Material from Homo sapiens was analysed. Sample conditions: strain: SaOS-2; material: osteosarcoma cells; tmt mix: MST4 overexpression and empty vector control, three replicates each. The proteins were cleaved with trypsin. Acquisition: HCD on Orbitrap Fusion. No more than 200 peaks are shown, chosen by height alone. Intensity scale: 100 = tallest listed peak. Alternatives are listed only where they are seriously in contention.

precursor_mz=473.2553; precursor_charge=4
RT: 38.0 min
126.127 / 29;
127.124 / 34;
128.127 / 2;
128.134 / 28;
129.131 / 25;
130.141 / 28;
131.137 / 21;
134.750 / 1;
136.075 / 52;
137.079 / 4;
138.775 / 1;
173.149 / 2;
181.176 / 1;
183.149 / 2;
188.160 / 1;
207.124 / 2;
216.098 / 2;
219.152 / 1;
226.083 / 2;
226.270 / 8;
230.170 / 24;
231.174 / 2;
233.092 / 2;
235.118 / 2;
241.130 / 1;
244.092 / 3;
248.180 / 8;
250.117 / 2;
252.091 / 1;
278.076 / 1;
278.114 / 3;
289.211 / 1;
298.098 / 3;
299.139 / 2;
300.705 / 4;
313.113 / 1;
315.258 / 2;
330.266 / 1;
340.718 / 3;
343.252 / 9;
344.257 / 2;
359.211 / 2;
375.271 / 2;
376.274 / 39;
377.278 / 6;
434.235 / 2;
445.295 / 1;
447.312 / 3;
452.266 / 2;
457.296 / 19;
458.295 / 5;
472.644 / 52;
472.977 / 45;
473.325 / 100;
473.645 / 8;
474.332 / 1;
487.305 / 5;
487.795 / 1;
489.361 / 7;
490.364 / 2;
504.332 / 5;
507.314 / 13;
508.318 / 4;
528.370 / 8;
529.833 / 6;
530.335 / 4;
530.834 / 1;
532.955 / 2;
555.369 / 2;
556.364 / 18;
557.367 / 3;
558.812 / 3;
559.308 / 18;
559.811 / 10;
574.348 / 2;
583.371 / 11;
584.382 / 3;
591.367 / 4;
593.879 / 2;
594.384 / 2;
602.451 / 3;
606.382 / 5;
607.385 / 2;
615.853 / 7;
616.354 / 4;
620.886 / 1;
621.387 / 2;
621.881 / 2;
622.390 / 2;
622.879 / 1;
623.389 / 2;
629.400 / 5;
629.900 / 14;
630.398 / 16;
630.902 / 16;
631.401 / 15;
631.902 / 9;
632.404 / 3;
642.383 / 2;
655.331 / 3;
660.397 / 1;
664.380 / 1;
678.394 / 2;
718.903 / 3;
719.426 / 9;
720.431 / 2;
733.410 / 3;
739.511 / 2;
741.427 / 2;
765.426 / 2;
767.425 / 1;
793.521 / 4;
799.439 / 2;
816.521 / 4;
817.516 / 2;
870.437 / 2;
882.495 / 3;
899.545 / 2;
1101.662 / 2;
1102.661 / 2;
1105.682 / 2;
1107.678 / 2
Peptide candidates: {"(+229.16)-INVYYNESSSQK(+229.16)": 0.99}
PTMs: a TMT 6/10/11-plex tag on the N-terminus and a TMT 6/10/11-plex tag on K12
Elemental formula: C78[13C]8H134N18[15N]2O27
Mass error: -0.8 ppm
Backbone bonds with an ion: 10 of 11
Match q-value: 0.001
Taxon: Homo sapiens
Observed mass: 1888.992 Da
Marked peaks:
- 126.13: tag reporter
- 127.12: tag reporter
- 128.13: tag reporter
- 128.13: tag reporter
- 129.13: tag reporter
- 130.14: tag reporter
- 131.14: tag reporter
- 136.08: imm. Y
- 137.08: imm. Y isotope
- 216.10: SQ internal
- 226.08: NE-H2O internal
- 230.17: tag ion
- 231.17: tag ion isotope
- 244.09: NE internal
- 250.12: YN-CO internal
- 278.11: YN internal
- 315.26: a1
- 343.25: b1
- 344.26: b1 isotope
- 376.27: y1
- 377.28: y1 isotope
- 457.30: b2
- 458.30: b2 isotope
- 487.31: y2-NH3
- 504.33: y2
- 528.37: a3
- 556.36: b3
- 557.37: b3 isotope
- 591.37: y3
- 678.39: y4
- 719.43: b4
- 720.43: b4 isotope
- 765.43: y5
- 882.50: b5